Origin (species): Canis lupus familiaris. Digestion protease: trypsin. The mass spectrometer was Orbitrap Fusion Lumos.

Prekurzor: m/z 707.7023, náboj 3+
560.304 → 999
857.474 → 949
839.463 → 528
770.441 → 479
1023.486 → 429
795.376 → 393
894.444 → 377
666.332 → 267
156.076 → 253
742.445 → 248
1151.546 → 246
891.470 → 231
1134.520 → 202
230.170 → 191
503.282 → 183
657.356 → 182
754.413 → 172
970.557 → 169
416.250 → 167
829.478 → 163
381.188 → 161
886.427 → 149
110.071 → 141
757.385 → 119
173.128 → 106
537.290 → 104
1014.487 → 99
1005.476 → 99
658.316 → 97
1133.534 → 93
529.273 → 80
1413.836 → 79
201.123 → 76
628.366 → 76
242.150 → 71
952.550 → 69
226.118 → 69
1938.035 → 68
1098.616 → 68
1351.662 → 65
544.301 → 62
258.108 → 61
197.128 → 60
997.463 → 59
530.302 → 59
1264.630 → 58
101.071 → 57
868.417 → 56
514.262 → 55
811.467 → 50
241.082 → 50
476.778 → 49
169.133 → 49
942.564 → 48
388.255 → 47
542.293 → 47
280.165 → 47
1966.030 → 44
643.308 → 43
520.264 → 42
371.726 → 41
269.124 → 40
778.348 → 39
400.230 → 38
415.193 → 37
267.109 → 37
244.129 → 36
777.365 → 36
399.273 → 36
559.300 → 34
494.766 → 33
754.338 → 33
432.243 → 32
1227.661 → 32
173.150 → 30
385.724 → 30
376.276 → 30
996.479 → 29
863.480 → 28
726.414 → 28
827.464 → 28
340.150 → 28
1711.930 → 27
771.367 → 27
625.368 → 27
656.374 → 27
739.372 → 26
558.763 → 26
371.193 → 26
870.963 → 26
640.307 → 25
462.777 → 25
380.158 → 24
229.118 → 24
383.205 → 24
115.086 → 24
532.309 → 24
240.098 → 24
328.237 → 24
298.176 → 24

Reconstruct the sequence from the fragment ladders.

For precursor m/z 707.7023 and charge 3+: neutral mass 2120.085 Da.

The y series is read from the C-terminus and starts from water plus a proton (19.018):
y1 156.076: +137.058 = H
y3 381.188: +225.112 = a mass that would fit P + Q
y4 537.290: +156.102 = R
y5 666.332: +129.042 = E
y6 795.376: +129.044 = E
y7 894.444: +99.068 = V
y8 1023.486: +129.042 = E
y9 1151.546: +128.060 = Q
y10 1264.630: +113.084 = L/I
y11 1351.662: +87.032 = S
The gap from the last y ion to the whole peptide (MH+) is 769.43, which corresponds to an unread stretch

For the b series, read from the N-terminus and start from a proton (1.007):
b1 416.250: +415.243 = W with the terminal +229.16
b2 503.282: +87.032 = S
b3 560.304: +57.022 = G
b4 657.356: +97.052 = P
b5 770.441: +113.085 = L/I
b6 857.474: +87.033 = S
b7 970.557: +113.083 = L/I
b8 1098.616: +128.059 = Q
b9 1227.661: +129.045 = E
b ion 1966.030: +738.369 = an unread stretch
The whole peptide (MH+ - H2O) lies 137.05 above the last b ion, matching H

From these steps alone: (tmt)-WSGPLSLQEVEER[225.112]H. I and L are not distinguished.

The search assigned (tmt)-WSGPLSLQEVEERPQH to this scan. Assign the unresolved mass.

PQ weighs 225.111, for the gap of 225.112.
Whole peptide: calculated 2120.085 Da, measured 2120.085.

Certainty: secure, 99%
Assigned peaks: 101.07 -> Imm-Q; 110.07 -> Imm-H; 156.08 -> y1; 173.13 -> internal-LS-28; 201.12 -> internal-LS; 226.12 -> internal-PQ; 229.12 -> internal-EV; 230.17 -> tag ion; 240.10 -> internal-QE-18; 242.15 -> internal-LQ; 258.11 -> internal-QE; 267.11 -> y2-17; 280.17 -> internal-PLS-18; 298.18 -> internal-PLS; 371.19 -> internal-LQE; 381.19 -> y3; 383.21 -> internal-ERP; 388.26 -> a1; 415.19 -> internal-EER; 416.25 -> b1; 503.28 -> b2; 514.26 -> internal-VEER; 520.26 -> y4-17; 532.31 -> a3; 537.29 -> y4; 542.29 -> b3-18; 560.30 -> b3; 657.36 -> b4; 666.33 -> y5; 742.45 -> a5; 770.44 -> b5; 777.37 -> y6-18; 778.35 -> y6-17; 795.38 -> y6; 829.48 -> a6; 839.46 -> b6-18; 857.47 -> b6; 870.96 -> b13(2+); 894.44 -> y7; 942.56 -> a7; 952.55 -> b7-18; 970.56 -> b7; 1005.48 -> y8-18; 1023.49 -> y8; 1098.62 -> b8; 1133.53 -> y9-18; 1134.52 -> y9-17; 1151.55 -> y9; 1227.66 -> b9; 1264.63 -> y10; 1351.66 -> y11; 1938.04 -> a15; 1966.03 -> b15